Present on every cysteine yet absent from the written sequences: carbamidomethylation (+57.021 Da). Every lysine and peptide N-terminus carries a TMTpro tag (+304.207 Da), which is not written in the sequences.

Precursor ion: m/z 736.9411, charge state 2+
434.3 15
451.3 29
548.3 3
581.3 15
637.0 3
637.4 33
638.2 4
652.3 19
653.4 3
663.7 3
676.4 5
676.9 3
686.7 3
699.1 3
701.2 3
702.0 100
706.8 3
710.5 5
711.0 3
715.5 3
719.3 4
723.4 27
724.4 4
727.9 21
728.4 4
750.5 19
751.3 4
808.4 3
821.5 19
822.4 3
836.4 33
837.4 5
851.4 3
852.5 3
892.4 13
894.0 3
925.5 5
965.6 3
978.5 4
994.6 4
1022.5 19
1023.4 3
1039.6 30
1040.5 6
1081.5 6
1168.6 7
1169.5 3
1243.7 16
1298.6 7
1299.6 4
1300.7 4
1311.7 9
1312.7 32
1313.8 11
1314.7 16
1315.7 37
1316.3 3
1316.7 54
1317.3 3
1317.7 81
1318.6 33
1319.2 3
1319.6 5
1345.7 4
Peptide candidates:
#1 EFAALWK	99%
Modifications: only the fixed ones | Calculated monoisotopic mass: 1471.8684 Da | Intensity explained: 39% | Organism: Streptomyces formicae | Residues whose order the peaks leave open: none
Interpreted peaks: b1 at 434.3 | y1 at 451.3 | b2 at 581.3 | y2 at 637.4 | y2 iso1 at 638.2 | b3 at 652.3 | b3 iso1 at 653.4 | b4 at 723.4 | b4 iso1 at 724.4 | prec-H2O++ at 727.9 | y3 at 750.5 | y3 iso1 at 751.3 | y4 at 821.5 | y4 iso1 at 822.4 | b5 at 836.4 | b5 iso1 at 837.4 | y5 at 892.4 | a6 at 994.6 | b6 at 1022.5 | b6 iso1 at 1023.4 | y6 at 1039.6 | y6 iso1 at 1040.5

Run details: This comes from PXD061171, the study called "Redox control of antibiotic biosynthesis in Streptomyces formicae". Organism: Streptomyces formicae. Sample details: material: whole-cell biomass; medium: SFM agar; time: 5 days growth. For digestion, trypsin was used. Peptides were fragmented with CID and the spectra were recorded on Orbitrap Eclipse. Fragment tolerance: 0.5 m/z.